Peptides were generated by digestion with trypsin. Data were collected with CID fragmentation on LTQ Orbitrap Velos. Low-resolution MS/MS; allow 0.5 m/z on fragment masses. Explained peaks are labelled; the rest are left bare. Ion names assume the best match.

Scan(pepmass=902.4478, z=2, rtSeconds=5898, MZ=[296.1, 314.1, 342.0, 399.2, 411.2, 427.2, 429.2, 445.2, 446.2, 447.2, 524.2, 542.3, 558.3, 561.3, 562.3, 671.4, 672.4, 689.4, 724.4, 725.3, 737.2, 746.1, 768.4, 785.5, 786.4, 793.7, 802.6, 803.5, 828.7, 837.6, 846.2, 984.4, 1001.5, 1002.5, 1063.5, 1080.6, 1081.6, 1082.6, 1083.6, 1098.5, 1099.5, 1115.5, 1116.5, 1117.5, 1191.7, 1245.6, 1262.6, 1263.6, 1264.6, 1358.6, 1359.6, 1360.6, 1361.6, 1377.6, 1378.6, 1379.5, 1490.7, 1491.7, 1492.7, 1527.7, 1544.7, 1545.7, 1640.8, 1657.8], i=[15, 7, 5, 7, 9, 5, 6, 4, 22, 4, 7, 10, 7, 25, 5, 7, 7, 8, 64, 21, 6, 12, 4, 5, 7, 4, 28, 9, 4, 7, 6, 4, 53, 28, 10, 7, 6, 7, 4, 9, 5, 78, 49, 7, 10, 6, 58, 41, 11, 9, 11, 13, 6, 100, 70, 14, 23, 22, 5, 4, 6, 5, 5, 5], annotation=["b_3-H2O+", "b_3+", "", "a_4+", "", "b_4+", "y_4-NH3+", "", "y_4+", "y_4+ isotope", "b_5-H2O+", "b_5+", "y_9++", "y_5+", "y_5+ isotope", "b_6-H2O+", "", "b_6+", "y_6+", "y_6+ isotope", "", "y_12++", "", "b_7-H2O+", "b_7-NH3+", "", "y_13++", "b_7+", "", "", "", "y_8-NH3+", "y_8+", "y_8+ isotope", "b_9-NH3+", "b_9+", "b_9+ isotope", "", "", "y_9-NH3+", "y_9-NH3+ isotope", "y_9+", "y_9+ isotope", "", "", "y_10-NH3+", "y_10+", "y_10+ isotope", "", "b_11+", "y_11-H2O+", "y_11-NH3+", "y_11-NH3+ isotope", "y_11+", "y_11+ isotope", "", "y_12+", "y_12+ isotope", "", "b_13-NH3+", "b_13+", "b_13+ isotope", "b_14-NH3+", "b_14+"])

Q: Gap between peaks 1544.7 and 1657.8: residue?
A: The match is leucine or isoleucine (L/I): gap 113.1, residue mass 113.1.

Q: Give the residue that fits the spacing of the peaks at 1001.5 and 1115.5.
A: The residue matching the gap of 114.0 is asparagine (N), residue mass 114.0.

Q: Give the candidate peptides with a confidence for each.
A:
- LSLLDFNNYYDGEIK | 99%

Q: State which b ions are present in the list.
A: b3, b4, b5, b6, b7, b9, b11, b13 and b14.